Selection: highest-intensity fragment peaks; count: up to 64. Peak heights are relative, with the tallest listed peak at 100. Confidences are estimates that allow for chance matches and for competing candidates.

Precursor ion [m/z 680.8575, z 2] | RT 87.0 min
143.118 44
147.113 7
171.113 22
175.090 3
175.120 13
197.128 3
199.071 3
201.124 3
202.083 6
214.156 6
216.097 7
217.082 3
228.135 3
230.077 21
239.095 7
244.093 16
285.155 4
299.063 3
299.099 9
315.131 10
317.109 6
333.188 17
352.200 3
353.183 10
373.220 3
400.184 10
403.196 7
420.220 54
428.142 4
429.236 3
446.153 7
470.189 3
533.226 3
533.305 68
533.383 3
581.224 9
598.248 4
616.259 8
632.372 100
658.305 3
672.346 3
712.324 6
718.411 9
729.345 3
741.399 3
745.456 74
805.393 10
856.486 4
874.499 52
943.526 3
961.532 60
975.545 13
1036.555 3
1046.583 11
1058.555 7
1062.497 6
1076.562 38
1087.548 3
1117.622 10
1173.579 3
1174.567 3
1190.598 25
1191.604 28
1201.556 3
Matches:
- GLNDSEIVISGTR, confident, 99%
Elemental formula: C56H97N17O22
Theoretical neutral mass: 1359.6994 Da
Intensity explained: 80%
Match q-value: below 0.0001
Measured neutral mass: 1359.700 Da
Residues the ladder does not order: G1-L2, G11-T12
Explained peaks:
143.118 44 a2+
147.113 7 unknown
171.113 22 b2+
175.090 3 unknown
175.120 13 y1+
197.128 3 unknown
199.071 3 int. SE-H2O
201.124 3 int. IS
202.083 6 int. ND-CO
214.156 6 unknown
216.097 7 unknown
217.082 3 int. SE
228.135 3 int. LN
230.077 21 int. ND
239.095 7 unknown
244.093 16 unknown
285.155 4 b3+
299.063 3 unknown
299.099 9 int. NDS-H2O
315.131 10 unknown
317.109 6 int. NDS
333.188 17 y3+
352.200 3 unknown
353.183 10 unknown
373.220 3 unknown
400.184 10 b4+
403.196 7 y4-NH3+
420.220 54 y4+
428.142 4 unknown
429.236 3 y8-NH3++
446.153 7 int. NDSE
470.189 3 b5-NH3+
533.226 3 unknown
533.305 68 y5+
533.383 3 unknown
581.224 9 unknown
598.248 4 b6-H2O+
616.259 8 b6+
632.372 100 y6+
658.305 3 unknown
672.346 3 precursor-NH3++
712.324 6 unknown
718.411 9 unknown
729.345 3 b7+
741.399 3 unknown
745.456 74 y7+
805.393 10 unknown
856.486 4 y8-H2O+
874.499 52 y8+
943.526 3 y9-H2O+
961.532 60 y9+
975.545 13 unknown
1036.555 3 unknown
1046.583 11 unknown
1058.555 7 y10-H2O+
1062.497 6 unknown
1076.562 38 y10+
1087.548 3 unknown
1117.622 10 unknown
1173.579 3 y11-NH3+
1174.567 3 unknown
1190.598 25 y11+
1191.604 28 y11+ M+1
1201.556 3 unknown

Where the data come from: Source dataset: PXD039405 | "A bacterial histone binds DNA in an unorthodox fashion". Conditions of this sample: organism: Bdellovibrio bacteriovorus; material: cells; extract: whole cell extract; method: Q Exactive, HCD, 120 min gradient. The protein sample was treated with trypsin for digestion. Ions fragmented via HCD.